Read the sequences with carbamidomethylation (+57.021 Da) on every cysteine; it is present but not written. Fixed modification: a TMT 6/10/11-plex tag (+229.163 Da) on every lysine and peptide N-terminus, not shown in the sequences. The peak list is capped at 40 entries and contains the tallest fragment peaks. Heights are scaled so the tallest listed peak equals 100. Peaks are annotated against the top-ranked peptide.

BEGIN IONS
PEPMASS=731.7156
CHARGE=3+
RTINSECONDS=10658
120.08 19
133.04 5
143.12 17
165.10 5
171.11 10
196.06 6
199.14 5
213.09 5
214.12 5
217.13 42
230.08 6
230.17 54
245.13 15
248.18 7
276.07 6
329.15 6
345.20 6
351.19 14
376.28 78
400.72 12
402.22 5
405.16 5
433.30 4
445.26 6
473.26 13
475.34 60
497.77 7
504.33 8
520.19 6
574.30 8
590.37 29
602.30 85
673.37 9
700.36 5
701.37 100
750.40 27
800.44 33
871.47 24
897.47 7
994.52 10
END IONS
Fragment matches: 376.28 (y1); 475.34 (y2); 590.37 (y3); 750.40 (y4); 897.47 (y5); 994.52 (y6); 497.77 (y6++); 345.20 (b1); 402.22 (b2); 473.26 (b3); 602.30 (b4); 701.37 (b5); 800.44 (b6); 871.47 (b7); 445.26 (a3); 574.30 (a4); 673.37 (a5); 143.12 (internal VA-CO); 171.11 (internal VA); 199.14 (internal VV); 213.09 (internal DP); 214.12 (internal VN); 217.13 (internal PF-CO); 230.08 (internal ND); 245.13 (internal PF); 276.07 (internal CD); 329.15 (internal VND); 405.16 (internal PFC); 520.19 (internal DPFC); 120.08 (imm. F); 133.04 (imm. C(cam)); 230.17 (intact tag)
Top hit: DGAEVVAVNDPFCDVK, near certain, 99%
PTMs: only the fixed ones; Elemental formula: C90[13C]8H155N21[15N]2O31S; Theoretical neutral mass: 2192.1189 Da; Error: +2.8 ppm; Share of listed intensity explained: 92%; Cleavages seen: 13 of 15; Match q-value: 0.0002; Protein match: Glyceraldehyde 3-phosphate dehydrogenase (EMIHUDRAFT_437834, R1DPS6); Precursor neutral mass: 2192.125 Da; Order not fixed by the main ion series: V8-D10

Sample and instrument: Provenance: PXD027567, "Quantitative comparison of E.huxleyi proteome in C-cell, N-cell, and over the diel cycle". Species of origin: Emiliania huxleyi. Proteins were proteolysed with trypsin. Fragmentation: HCD; instrument: Q Exactive HF.